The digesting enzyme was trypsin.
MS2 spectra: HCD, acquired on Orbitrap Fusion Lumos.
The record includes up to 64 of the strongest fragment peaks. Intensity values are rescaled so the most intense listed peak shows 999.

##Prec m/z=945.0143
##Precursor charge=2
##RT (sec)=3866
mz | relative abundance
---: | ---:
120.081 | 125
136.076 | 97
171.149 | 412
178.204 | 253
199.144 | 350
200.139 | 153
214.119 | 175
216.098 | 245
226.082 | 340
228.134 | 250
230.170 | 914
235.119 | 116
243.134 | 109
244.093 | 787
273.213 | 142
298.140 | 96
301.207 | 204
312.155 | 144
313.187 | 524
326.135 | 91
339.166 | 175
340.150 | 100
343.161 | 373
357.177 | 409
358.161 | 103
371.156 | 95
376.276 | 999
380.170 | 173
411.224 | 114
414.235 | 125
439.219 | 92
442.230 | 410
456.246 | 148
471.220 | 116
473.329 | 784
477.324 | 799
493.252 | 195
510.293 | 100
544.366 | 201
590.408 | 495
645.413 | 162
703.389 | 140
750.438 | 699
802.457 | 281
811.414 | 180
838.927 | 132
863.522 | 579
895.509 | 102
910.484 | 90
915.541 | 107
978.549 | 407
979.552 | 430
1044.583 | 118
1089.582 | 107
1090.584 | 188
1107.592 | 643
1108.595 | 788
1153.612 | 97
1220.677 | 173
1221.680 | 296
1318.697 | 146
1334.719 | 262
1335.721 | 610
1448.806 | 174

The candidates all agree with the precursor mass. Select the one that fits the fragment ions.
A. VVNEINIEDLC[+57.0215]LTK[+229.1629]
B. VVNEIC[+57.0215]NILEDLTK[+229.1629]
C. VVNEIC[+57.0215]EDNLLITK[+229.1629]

Answer: A
The number of matched b and y ions is 12 for A, 7 for B and 7 for C.

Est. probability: 99%
Assigned peaks: y1 at 376.28 | tag ion at 230.17 | y2 at 477.32 | y7 iso1 at 1108.60 | y4 at 750.44 | y7 at 1107.59 | y5 at 863.52 | b3 at 313.19 | y3 at 590.41 | y6 iso1 at 979.55 | a2 at 171.15 | b4 at 442.23 | internal NEI at 357.18 | y6 at 978.55 | internal VNE at 343.16 | b2 at 199.14 | y9 at 1334.72 | internal NEI-H2O at 339.17 | y8 at 1220.68 | internal VNEI at 456.25 | a4 at 414.24 | internal NEIN at 471.22 | y7-H2O at 1089.58 | internal IED at 358.16 | internal IED-H2O at 340.15